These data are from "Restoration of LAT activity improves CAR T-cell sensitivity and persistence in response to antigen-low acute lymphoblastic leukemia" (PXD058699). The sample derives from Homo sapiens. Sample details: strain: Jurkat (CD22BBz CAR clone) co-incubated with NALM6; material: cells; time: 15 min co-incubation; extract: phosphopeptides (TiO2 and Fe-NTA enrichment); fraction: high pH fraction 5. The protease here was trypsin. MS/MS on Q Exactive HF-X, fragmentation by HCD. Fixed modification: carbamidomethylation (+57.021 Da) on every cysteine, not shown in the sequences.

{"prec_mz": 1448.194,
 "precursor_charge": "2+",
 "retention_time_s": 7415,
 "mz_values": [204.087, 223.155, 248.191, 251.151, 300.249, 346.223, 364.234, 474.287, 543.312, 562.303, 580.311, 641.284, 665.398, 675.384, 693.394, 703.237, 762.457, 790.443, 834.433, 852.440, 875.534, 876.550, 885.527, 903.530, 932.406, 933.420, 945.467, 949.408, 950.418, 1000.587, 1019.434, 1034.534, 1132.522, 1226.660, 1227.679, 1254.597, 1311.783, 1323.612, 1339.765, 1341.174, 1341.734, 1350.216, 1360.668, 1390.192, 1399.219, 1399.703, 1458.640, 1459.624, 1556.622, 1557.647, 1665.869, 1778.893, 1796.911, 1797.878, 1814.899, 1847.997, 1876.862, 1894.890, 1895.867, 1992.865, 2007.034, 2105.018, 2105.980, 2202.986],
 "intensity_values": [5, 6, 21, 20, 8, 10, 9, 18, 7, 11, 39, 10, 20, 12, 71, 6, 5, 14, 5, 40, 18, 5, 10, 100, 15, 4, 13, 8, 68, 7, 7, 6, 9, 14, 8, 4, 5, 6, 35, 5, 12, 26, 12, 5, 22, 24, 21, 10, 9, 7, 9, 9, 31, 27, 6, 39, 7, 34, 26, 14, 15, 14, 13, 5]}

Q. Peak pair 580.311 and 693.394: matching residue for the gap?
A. The distance between the peaks is 113.083, which fits the residue mass of leucine or isoleucine (L/I), 113.084.

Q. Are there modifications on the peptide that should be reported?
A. Yes, it is modified: phosphorylation on S18, phosphorylation on S22 and a SILAC label on K26.

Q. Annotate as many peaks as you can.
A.
248.19  y2 +PK[+4.0251]
474.29  y4 +PE
641.28  y5 +S[+79.9663]
950.42  y8 +PPD
1556.62  y14
1992.87  y18
2202.99  y20 +PL
251.15  b2 +HL
364.23  b3 +L
580.31  b5 +TD
693.39  b6 +L
790.44  b7 +P
903.53  b8 +L
1000.59  b9 +P
1339.77  b12 +PEL
1665.87  b16
543.31  y5-H3PO4
852.44  y8-H3PO4
932.41  y8-H2O
1019.43  y9-H3PO4
1132.52  y10-H3PO4
1458.64  y14-H3PO4
1894.89  y18-H3PO4
2105.02  y20-H3PO4
346.22  b3-H2O
562.30  b5-H2O
675.38  b6-H2O
885.53  b8-H2O
1848.00  b18-H3PO4
223.16  a2
665.40  a6
762.46  a7
875.53  a8
1399.22  parent-H3PO4++
703.24  int. PPDS[+79.9663]PE

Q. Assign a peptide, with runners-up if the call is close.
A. {"HLLTDLPLPPELPGGDLS[+79.9663]PPDS[+79.9663]PEPK[+4.0251]": 0.99}